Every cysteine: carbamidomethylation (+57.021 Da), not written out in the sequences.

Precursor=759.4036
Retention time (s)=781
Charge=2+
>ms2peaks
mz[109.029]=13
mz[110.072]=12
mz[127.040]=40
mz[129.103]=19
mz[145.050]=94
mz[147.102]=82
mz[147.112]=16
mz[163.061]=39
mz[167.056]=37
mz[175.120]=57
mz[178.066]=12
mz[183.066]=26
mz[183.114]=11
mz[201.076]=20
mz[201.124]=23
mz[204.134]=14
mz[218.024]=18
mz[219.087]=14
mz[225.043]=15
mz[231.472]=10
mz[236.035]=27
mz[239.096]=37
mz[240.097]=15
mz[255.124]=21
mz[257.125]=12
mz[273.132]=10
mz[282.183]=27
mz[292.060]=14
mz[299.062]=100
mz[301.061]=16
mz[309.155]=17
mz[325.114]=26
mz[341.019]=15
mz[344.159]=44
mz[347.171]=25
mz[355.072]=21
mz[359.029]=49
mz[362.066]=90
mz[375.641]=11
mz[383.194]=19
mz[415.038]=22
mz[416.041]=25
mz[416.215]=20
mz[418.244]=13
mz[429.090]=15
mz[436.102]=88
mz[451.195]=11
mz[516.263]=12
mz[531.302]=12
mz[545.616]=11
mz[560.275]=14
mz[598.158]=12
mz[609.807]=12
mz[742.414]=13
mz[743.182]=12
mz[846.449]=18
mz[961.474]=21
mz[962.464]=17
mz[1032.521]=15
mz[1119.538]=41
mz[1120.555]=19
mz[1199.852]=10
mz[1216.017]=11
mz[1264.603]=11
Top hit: VTVVSADGKNEGVSR
Chance of being right: 0.99
Other contenders: none in contention
PTMs: none
Elemental formula: C62H108N20O24
Calculated mass: 1516.7845 Da
Mass error: +5.3 ppm
Share of listed intensity explained: 15%
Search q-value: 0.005
Neutral mass: 1516.793 Da
Order not shown by the fragments: V1-T2, G8-E11, G12-S14
Marked peaks: {"175.120": "y1", "418.244": "y4", "846.449": "y8", "961.474": "y9", "1032.521": "y10", "1119.538": "y11", "560.275": "y11 2+", "609.807": "y12 2+", "201.124": "b2", "183.114": "b2-H2O", "282.183": "b3-H2O"}

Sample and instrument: Species sampled: Chlamydomonas reinhardtii. Protease used: trypsin. Measured on Q Exactive HF (HCD).